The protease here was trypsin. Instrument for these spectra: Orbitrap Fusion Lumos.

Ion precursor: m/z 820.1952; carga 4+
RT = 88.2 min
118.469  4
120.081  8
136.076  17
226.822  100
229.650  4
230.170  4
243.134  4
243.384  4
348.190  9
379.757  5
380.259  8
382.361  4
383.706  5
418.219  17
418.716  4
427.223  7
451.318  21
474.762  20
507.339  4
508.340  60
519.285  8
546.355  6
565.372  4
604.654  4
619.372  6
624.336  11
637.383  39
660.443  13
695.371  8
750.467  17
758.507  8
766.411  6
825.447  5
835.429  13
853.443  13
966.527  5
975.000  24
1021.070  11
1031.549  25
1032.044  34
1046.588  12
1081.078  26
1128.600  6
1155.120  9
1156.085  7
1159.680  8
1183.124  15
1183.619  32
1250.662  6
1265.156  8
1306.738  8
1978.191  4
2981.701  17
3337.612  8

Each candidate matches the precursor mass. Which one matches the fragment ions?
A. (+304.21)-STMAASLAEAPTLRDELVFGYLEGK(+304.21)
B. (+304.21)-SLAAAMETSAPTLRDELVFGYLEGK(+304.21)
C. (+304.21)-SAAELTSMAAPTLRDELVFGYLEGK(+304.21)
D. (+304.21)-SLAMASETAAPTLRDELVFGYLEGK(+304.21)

Final answer: A, (+304.21)-STMAASLAEAPTLRDELVFGYLEGK(+304.21).

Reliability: 99%
Explained peaks: 451.32 (y1), 508.34 (y2), 637.38 (y3), 750.47 (y4), 1021.07 (y15 2+), 624.34 (b3), 695.37 (b4), 766.41 (b5), 853.44 (b6), 966.53 (b7), 975.00 (b16 2+), 1031.55 (b17 2+), 1081.08 (b18 2+), 1183.12 (b20 2+), 619.37 (y3-H2O), 835.43 (b6-H2O), 825.45 (a6), 243.13 (EL internal), 120.08 (immonium F), 136.08 (immonium Y), 1032.04 (b17 2+ isotope), 1183.62 (b20 2+ isotope)